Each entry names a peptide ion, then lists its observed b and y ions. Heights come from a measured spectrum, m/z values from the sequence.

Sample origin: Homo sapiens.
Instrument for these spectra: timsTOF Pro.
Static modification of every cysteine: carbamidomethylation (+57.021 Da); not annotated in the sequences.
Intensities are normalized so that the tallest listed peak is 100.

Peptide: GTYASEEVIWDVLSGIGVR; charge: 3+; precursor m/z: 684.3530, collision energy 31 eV
322.1397	57	b3
331.2088	100	y3
444.2929	25	y4
501.3144	38	y5
588.3464	67	y6
701.4304	20	y7
738.2941	55	b7
915.5258	45	y9
1101.6051	50	y10

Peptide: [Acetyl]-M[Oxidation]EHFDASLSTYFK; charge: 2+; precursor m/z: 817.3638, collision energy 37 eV
294.1812	100	y2
456.1548	61	b3
457.2445	44	y3
558.2922	35	y4
603.2231	58	b4
645.3243	42	y5
789.2872	55	b6
845.4404	83	y7
916.4775	37	y8
989.4033	26	b8
1031.5044	68	y9
1178.5729	41	y10

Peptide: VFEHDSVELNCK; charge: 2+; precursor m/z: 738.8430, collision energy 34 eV
307.1435	45	y2
421.1864	38	y3
513.2456	100	b4
534.2704	31	y4
628.2725	46	b5
663.3130	16	y5
715.3046	46	b6
762.3815	29	y6
814.3730	43	b7
849.4135	39	y7
943.4156	40	b8
964.4404	31	y8
1056.4996	50	b9
1101.4994	41	y9
1230.5419	6	y10